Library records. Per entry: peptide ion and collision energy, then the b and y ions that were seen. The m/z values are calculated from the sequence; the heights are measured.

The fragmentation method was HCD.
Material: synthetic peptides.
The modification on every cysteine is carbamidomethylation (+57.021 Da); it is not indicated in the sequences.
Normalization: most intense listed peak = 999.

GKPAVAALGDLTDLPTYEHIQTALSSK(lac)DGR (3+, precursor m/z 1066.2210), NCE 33
175.119 -> I=680 y1
186.124 -> I=444 b2
232.140 -> I=999 y2
298.182 -> I=497 b7++
524.319 -> I=125 b6
595.356 -> I=177 b7
634.315 -> I=217 y5
692.863 -> I=228 y12++
721.348 -> I=375 y6
834.432 -> I=241 y7
905.469 -> I=457 y8
937.966 -> I=478 y16++
994.508 -> I=236 y17++
1006.516 -> I=658 y9
1102.545 -> I=179 y19++
1134.575 -> I=964 y10
1159.087 -> I=144 y20++
1245.111 -> I=167 y22++
1247.659 -> I=598 y11
1372.691 -> I=235 y25++
1384.718 -> I=536 y12
1457.743 -> I=543 y27++
1513.760 -> I=208 y13
1874.924 -> I=573 y16

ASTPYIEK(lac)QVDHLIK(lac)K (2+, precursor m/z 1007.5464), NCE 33
147.113 -> I=288 y1
159.076 -> I=85 b2
347.229 -> I=999 y2
460.313 -> I=241 y3
520.240 -> I=112 b5
573.397 -> I=137 y4
710.456 -> I=442 y5
747.930 -> I=111 y11++
825.483 -> I=239 y6
877.988 -> I=526 y13++
924.551 -> I=195 y7
1052.610 -> I=298 y8
1252.726 -> I=312 y9
1381.769 -> I=577 y10
1494.853 -> I=271 y11
1754.969 -> I=157 y13

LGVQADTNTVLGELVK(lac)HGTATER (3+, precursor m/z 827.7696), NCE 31
171.113 -> I=349 b2
175.119 -> I=999 y1
270.181 -> I=431 b3
289.151 -> I=32 y5++
304.162 -> I=197 y2
398.240 -> I=288 b4
405.209 -> I=170 y3
469.277 -> I=121 b5
486.249 -> I=134 y8++
592.325 -> I=208 y10++
634.315 -> I=656 y6
656.846 -> I=108 y11++
685.352 -> I=164 b7
685.357 -> I=164 y12++
771.374 -> I=733 y7
791.433 -> I=40 y14++
841.957 -> I=432 y15++
898.979 -> I=219 y16++
900.442 -> I=148 b9
949.503 -> I=401 y17++
971.490 -> I=273 y8
999.511 -> I=240 b10
1007.016 -> I=363 y18++
1042.535 -> I=612 y19++
1070.559 -> I=82 y9
1089.574 -> I=65 b21++
1106.564 -> I=164 y20++
1112.595 -> I=118 b11
1156.098 -> I=60 y21++
1169.616 -> I=19 b12
1183.643 -> I=138 y10
1184.609 -> I=182 y22++
1369.707 -> I=441 y12
1482.791 -> I=305 y13
1581.859 -> I=66 y14
1682.907 -> I=16 y15

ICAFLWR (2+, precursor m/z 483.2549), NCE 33
175.119 -> I=404 y1
274.122 -> I=118 b2
361.198 -> I=99 y2
474.282 -> I=151 y3
492.228 -> I=27 b4
621.351 -> I=311 y4
692.388 -> I=999 y5
852.419 -> I=829 y6

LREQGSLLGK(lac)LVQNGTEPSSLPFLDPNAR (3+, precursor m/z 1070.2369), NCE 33
175.119 -> I=172 y1
457.252 -> I=999 y4
465.246 -> I=110 y8++
572.279 -> I=159 y5
671.347 -> I=51 b6
784.431 -> I=120 b7
832.431 -> I=32 y7
897.515 -> I=145 b8
929.484 -> I=727 y8
954.537 -> I=77 b9
1042.568 -> I=67 y9
1129.600 -> I=54 y10
1154.653 -> I=300 b10
1267.737 -> I=151 b11
1313.685 -> I=525 y12
1366.805 -> I=165 b12
1442.727 -> I=80 y13
1494.864 -> I=78 b13
1714.839 -> I=43 y16
1896.019 -> I=44 b17

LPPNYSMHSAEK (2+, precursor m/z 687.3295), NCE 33
147.113 -> I=101 y1
211.144 -> I=201 b2
276.155 -> I=37 y2
347.193 -> I=45 y3
571.283 -> I=107 y5
582.261 -> I=263 y10++
630.788 -> I=999 y11++
789.356 -> I=105 y7
952.419 -> I=107 y8
1066.462 -> I=109 y9
1163.515 -> I=838 y10

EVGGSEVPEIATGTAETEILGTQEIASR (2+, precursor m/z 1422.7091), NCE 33
430.193 -> I=427 b5
446.272 -> I=376 y4
559.236 -> I=371 b6
861.442 -> I=999 y8
974.527 -> I=833 y9
1087.611 -> I=327 y10
1446.743 -> I=521 y13
1517.781 -> I=522 y14
1675.850 -> I=502 y16
1776.897 -> I=457 y17
1847.935 -> I=480 y18

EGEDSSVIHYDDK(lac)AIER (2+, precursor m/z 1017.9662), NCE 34
175.119 -> I=363 y1
187.071 -> I=70 b2
304.162 -> I=111 y2
316.114 -> I=50 b3
417.246 -> I=50 y3
431.141 -> I=58 b4
488.283 -> I=72 y4
605.205 -> I=50 b6
609.791 -> I=217 y9++
688.399 -> I=541 y5
704.273 -> I=44 b7
802.899 -> I=62 y13++
803.426 -> I=389 y6
918.453 -> I=345 y7
953.445 -> I=40 y16++
954.416 -> I=52 b9
1081.516 -> I=669 y8
1218.575 -> I=999 y9
1331.659 -> I=493 y10
1430.727 -> I=72 y11
1517.759 -> I=52 y12

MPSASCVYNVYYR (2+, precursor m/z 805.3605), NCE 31
175.119 -> I=999 y1
229.101 -> I=386 b2
316.133 -> I=527 b3
338.182 -> I=259 y2
387.170 -> I=211 b4
474.202 -> I=106 b5
501.246 -> I=200 y3
568.763 -> I=142 y8++
612.279 -> I=37 y9++
647.798 -> I=78 y10++
714.357 -> I=452 y5
733.301 -> I=51 b7
739.840 -> I=246 y12++
877.420 -> I=572 y6
976.489 -> I=362 y7
1136.519 -> I=302 y8
1223.551 -> I=575 y9
1294.589 -> I=320 y10
1381.620 -> I=565 y11
1478.673 -> I=61 y12

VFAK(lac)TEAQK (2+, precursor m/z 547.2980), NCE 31
147.113 -> I=753 y1
247.144 -> I=446 b2
275.171 -> I=185 y2
318.181 -> I=129 b3
346.208 -> I=52 y3
388.711 -> I=107 y6++
424.230 -> I=78 y7++
475.251 -> I=274 y4
497.764 -> I=228 y8++
576.299 -> I=400 y5
776.415 -> I=447 y6
847.452 -> I=999 y7

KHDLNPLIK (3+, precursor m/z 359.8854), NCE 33
147.113 -> I=999 y1
191.098 -> I=54 b3++
235.670 -> I=292 y4++
260.197 -> I=732 y2
266.161 -> I=198 b2
353.188 -> I=73 b6++
373.281 -> I=221 y3
381.188 -> I=224 b3
466.272 -> I=60 b8++
470.334 -> I=440 y4
494.272 -> I=327 b4
608.315 -> I=90 b5